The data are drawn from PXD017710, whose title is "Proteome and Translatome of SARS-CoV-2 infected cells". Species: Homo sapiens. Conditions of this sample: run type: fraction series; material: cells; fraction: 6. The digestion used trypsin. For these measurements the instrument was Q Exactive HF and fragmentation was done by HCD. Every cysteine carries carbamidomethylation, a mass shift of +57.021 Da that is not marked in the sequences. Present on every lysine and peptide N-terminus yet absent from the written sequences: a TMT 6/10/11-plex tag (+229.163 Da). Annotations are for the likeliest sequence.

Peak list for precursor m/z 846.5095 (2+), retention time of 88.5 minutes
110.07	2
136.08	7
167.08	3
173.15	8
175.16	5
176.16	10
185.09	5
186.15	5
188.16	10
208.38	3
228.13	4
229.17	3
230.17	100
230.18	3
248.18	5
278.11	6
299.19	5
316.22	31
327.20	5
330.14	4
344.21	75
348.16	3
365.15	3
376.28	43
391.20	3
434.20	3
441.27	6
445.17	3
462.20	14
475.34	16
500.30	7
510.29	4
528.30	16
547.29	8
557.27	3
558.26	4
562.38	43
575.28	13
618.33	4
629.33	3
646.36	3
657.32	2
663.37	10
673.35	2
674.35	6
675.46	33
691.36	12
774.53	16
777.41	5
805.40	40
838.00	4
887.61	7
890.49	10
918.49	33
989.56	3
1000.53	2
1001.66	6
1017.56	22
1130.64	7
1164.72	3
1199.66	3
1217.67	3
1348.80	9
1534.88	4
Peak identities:
136.08: immonium Y
167.08: int PS-H2O
185.09: int PS
228.13: int NL
230.17: whole tag
278.11: int YN
316.22: a1
327.20: int NLV
330.14: int PSY-H2O
344.21: b1
348.16: int PSY
365.15: int SYN
376.28: y1
391.20: int YNL
441.27: b2
462.20: int PSYN
475.34: y2
500.30: a3
510.29: b3-H2O
528.30: b3
562.38: y3
575.28: int PSYNL
663.37: a4
673.35: b4-H2O
674.35: int PSYNLV
675.46: y4
691.36: b4
774.53: y5
777.41: a5
805.40: b5
838.00: parent-NH3²⁺
887.61: y6
890.49: a6
918.49: b6
989.56: a7
1000.53: b7-NH3
1001.66: y7
1017.56: b7
1130.64: b8
1164.72: y8
1199.66: b9-H2O
1217.67: b9
1348.80: y10
Peptide: NPSYNLVISVK (prob. 99%)
Chemical formula: C72[13C]8H132N16[15N]2O21 | Matched intensity: 87% | Bonds covered: 10 of 10 | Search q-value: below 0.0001 | Observed mass: 1691.004 Da | Order not fixed by the main ion series: none